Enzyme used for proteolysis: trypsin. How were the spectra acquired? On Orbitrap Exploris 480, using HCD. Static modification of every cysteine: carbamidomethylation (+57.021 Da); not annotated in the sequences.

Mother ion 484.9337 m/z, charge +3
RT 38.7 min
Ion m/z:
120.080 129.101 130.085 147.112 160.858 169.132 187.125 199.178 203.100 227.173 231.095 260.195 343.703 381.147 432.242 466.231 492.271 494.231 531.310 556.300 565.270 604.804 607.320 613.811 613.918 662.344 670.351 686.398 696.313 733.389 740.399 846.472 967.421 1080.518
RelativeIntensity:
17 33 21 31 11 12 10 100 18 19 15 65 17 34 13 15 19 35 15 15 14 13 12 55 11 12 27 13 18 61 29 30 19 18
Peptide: LLDGAHIAMVGDLK
Certainty: firm
Modifications: none
Elemental formula: C64H109N17O19S
Theoretical neutral mass: 1451.7806 Da
Cleavages seen: 11 of 13
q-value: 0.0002
Measured neutral mass: 1451.779 Da
Fragment matches:
129.101  y_1-H2O+
130.085  y_1-NH3+
147.112  y_1+
199.178  a_2+
227.173  b_2+
260.195  y_2+
381.147  DGAH internal
432.242  y_4+
492.271  y_9++
531.310  y_5+
556.300  y_11++
604.804  y_12-H2O++
607.320  b_6+
613.811  y_12++
662.344  y_6+
670.351  y_13++
733.389  y_7+
846.472  y_8+